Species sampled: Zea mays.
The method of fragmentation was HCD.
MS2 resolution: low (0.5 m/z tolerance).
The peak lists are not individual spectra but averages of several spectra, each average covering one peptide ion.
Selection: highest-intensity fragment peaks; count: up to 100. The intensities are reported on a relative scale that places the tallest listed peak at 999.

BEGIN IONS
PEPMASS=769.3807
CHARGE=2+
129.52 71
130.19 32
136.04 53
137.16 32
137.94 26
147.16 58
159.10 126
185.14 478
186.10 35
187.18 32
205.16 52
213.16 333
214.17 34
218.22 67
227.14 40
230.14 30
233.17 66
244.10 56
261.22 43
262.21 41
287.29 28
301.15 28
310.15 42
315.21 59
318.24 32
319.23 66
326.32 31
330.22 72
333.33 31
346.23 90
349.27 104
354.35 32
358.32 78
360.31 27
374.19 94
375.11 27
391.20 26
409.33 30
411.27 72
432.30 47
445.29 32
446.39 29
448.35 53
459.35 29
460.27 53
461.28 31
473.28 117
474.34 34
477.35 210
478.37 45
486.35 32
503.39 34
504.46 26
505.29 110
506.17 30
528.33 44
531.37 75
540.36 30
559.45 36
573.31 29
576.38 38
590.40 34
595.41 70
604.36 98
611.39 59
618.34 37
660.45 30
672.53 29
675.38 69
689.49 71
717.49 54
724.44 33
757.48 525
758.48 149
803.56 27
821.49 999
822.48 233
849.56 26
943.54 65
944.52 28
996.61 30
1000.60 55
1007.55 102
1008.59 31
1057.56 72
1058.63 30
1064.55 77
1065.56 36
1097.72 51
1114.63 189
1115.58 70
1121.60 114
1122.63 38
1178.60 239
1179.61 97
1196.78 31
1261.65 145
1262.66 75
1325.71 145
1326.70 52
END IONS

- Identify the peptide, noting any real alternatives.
  VLFGGGWPEM[Oxidation]VMAK
Confidence: 98%
Close rivals: n/a

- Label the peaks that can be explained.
  130.19 [y1-NH3] | 147.16 [y1] | 159.10 [immonium W] | 185.14 [a2] | 213.16 [b2] | 218.22 [y2] | 349.27 [y3] | 360.31 [b3] | 448.35 [y4] | 503.39 [a6] | 531.37 [b6] | 595.41 [y5] | 689.49 [a7] | 717.49 [b7] | 724.44 [y6] | 821.49 [y7] | 822.48 [y7 isotope] | 943.54 [b9] | 944.52 [b9 isotope] | 1007.55 [y8] | 1008.59 [y8 isotope] | 1064.55 [y9] | 1065.56 [y9 isotope] | 1121.60 [y10] | 1122.63 [y10 isotope] | 1178.60 [y11] | 1179.61 [y11 isotope] | 1325.71 [y12] | 1326.70 [y12 isotope]

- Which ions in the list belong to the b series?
  b2, b3, b6, b7 and b9.

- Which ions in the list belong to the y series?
  y1, y2, y3, y4, y5, y6, y7, y8, y9, y10, y11 and y12.

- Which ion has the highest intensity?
  m/z 821.49 corresponds to y7, i.e. the last 7 residues (PEMVMAK), charge 1+.

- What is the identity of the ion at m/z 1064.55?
  You are looking at y9 at m/z 1064.55, which corresponds to the last 9 residues (GWPEMVMAK), charge 1+.